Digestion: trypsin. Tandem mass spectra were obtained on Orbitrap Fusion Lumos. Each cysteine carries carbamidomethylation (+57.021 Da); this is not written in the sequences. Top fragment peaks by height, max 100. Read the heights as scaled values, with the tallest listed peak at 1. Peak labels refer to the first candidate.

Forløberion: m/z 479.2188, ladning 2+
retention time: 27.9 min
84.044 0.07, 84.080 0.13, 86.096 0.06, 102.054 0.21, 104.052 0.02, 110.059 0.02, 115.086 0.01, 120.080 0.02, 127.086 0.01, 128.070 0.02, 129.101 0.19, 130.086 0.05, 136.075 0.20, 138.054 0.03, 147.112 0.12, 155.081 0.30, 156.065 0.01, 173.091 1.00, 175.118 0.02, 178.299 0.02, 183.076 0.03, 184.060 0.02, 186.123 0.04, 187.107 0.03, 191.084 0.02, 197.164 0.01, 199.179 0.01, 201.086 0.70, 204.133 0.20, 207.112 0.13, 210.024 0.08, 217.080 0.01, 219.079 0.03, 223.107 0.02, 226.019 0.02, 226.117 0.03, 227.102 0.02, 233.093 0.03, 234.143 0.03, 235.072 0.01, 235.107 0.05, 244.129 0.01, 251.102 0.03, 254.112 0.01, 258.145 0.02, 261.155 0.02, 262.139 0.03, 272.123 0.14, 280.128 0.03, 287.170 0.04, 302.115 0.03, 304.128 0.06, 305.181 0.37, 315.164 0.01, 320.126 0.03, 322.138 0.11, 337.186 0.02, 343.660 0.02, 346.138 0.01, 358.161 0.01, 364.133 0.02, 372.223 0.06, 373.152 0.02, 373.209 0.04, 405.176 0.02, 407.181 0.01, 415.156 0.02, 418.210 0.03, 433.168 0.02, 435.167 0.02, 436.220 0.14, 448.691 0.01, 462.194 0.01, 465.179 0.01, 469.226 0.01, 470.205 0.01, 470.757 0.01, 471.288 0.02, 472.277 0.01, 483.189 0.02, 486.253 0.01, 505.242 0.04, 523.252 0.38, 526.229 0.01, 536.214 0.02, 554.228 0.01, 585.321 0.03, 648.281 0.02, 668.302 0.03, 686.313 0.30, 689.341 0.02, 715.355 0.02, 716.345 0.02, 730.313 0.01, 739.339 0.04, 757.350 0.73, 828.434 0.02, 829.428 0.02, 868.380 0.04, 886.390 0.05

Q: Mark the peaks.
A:
| m/z | ion |
|---|---|
| 84.044 | imm(E-H2O) |
| 84.080 | imm(K-NH3) |
| 102.054 | imm(E) |
| 104.052 | imm(M) |
| 129.101 | y(1)-H2O |
| 130.086 | y(1)-NH3 |
| 136.075 | imm(Y) |
| 147.112 | y(1) |
| 173.091 | a(2) |
| 183.076 | b(2)-H2O |
| 186.123 | y(2)-H2O |
| 187.107 | y(2)-NH3 |
| 191.084 | internal SM-CO |
| 201.086 | b(2) |
| 204.133 | y(2) |
| 207.112 | internal AY-CO |
| 219.079 | internal SM |
| 223.107 | internal YS-CO |
| 233.093 | internal MT |
| 235.107 | internal AY |
| 244.129 | a(3) |
| 251.102 | internal YS |
| 254.112 | b(3)-H2O |
| 272.123 | b(3) |
| 287.170 | y(3)-H2O |
| 302.115 | internal SMT-H2O |
| 304.128 | internal AYS-H2O |
| 305.181 | y(3) |
| 320.126 | internal SMT |
| 322.138 | internal AYS |
| 343.660 | y(6)²⁺ |
| 418.210 | y(4)-H2O |
| 436.220 | y(4) |
| 483.189 | internal YSMT |
| 505.242 | y(5)-H2O |
| 523.252 | y(5) |
| 668.302 | y(6)-H2O |
| 686.313 | y(6) |
| 739.339 | y(7)-H2O |
| 757.350 | y(7) |
| 868.380 | y(8)-H2O |
| 886.390 | y(8) |

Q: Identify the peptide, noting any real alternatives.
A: AEAYSMTGK - confident, 99%